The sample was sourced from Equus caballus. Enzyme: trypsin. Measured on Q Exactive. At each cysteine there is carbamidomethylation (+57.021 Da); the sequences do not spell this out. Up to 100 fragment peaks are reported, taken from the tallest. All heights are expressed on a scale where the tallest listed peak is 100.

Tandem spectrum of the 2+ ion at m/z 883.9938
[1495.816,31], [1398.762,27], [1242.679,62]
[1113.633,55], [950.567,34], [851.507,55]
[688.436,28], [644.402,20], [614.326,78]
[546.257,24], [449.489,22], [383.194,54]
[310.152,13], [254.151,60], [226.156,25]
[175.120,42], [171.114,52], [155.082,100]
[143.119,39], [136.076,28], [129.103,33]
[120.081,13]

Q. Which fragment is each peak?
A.
- 155.08: int(PG)
- 1242.68: y10
- 254.15: b3-H2O
- 851.51: y7
- 1113.63: y9
- 383.19: int(PGVE)
- 171.11: b2
- 175.12: y1
- 143.12: a2
- 950.57: y8
- 1495.82: y13
- 136.08: Y immonium
- 688.44: y6
- 1398.76: y12
- 546.26: int(PGVEY)

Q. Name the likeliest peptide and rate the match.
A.
1. GLTPGVEYVYTISVLR	secure

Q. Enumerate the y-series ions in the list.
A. y1, y6, y7, y8, y9, y10, y12 and y13.